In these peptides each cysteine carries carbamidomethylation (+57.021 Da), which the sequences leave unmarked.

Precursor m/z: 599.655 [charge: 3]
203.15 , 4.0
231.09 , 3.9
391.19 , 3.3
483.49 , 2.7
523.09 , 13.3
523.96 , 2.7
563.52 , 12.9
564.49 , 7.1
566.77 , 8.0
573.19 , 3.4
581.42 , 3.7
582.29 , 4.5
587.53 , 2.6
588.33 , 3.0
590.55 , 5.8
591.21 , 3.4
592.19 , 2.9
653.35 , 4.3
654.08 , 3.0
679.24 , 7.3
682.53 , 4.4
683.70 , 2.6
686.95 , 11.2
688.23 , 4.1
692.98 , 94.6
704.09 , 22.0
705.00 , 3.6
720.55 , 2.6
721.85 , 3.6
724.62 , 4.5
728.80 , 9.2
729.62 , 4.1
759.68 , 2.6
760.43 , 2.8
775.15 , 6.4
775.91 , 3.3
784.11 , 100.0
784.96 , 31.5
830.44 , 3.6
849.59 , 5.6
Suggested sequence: VMCTVLQVLDNHVIR, 0.99
Monoisotopic mass: 1795.9437 Da
Matched intensity: 37%
Bond coverage: 5 of 14
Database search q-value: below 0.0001
Observed mass: 1795.943 Da
Order not shown by the fragments: V1-M2, L6-Q7, V8-R15
Peak labels: 203.15 -> a2; 231.09 -> b2; 391.19 -> b3; 483.49 -> y8++; 523.09 -> b9++ or y13+++; 591.21 -> b5; 653.35 -> y11++; 704.09 -> y12++; 784.11 -> y13++

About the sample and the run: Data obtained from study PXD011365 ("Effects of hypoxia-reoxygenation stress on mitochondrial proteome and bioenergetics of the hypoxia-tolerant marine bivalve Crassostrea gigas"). The material is from Magallana gigas. The sample: material: gill mitochondria; extract: phosphoprotein-enriched mitochondrial proteins. The proteins had been digested by trypsin. The fragment scans are low resolution (about ±0.5 m/z).